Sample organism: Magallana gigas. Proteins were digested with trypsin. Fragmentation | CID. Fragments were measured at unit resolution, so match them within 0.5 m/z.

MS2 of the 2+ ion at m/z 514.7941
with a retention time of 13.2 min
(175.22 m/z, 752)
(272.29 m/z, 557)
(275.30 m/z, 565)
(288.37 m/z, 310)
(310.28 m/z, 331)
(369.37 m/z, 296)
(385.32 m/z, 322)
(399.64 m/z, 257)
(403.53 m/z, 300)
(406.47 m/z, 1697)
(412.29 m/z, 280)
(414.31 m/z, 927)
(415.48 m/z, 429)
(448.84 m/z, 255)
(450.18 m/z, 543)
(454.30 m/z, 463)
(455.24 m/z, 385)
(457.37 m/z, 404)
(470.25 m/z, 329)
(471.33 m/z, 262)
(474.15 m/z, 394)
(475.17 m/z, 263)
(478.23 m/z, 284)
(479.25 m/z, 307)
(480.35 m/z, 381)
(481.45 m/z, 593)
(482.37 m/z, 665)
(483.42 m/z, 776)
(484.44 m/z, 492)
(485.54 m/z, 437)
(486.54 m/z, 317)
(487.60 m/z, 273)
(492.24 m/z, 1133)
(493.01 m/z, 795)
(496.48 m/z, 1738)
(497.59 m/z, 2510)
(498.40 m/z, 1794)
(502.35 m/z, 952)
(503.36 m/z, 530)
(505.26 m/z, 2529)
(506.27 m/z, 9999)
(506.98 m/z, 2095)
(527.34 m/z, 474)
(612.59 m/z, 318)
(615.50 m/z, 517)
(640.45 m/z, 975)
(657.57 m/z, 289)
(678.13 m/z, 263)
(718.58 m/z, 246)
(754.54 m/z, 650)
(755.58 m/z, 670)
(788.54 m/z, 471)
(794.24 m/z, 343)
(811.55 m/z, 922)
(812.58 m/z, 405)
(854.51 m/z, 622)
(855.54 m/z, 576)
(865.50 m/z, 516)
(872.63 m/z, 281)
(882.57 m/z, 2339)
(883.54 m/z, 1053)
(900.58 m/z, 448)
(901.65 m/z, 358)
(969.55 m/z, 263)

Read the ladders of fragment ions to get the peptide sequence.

Since the precursor at m/z 514.7941 has charge 2+, its neutral mass is 1027.574 Da.

Beginning at water plus a proton (19.018), read the y ions from the C-terminus:
y? 275.30: +256.28 = possibly K/Q + K/Q
y? 502.35: +227.05 = a mass that would fit A + R, or K/Q + V, or L/I + N
y? 615.50: +113.15 = L/I
y? 872.63: +257.13 = a mass that would fit A + W, or E + K/Q, or R + T
Final y -> MH+: 155.95 = R

b series, N-terminal residue first, counted from a proton (1.007):
b? 414.31: +413.30 = unidentified residues
b? 527.34: +113.03 = L/I
b? 640.45: +113.11 = L/I
b? 754.54: +114.09 = N
b? 811.55: +57.01 = G
b? 882.57: +71.02 = A
From the last b ion to the whole peptide (MH+, less water): 128.00 = K/Q

Together the steps give R[257.13 Da]LLNGA(K/Q), with each open stretch written as its mass. Leu and Ile weigh the same, so both are written L.

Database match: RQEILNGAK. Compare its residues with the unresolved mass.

QE accounts for the 257.13 gap (calc. 257.101).
Total: 1027.577 Da calculated, 1027.574 Da from the precursor.

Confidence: almost certain
What each peak is: 275.30 = y(3) +GAK, 502.35 = y(5) +LN, 615.50 = y(6) +I, 872.63 = y(8) +QE, 414.31 = b(3) +RQE, 527.34 = b(4) +I, 640.45 = b(5) +L, 754.54 = b(6) +N, 811.55 = b(7) +G, 406.47 = b(7)++, 882.57 = b(8) +A, 865.50 = b(8)-NH3, 506.27 = p-H2O++, 812.58 = b(7) 13C, 883.54 = b(8) 13C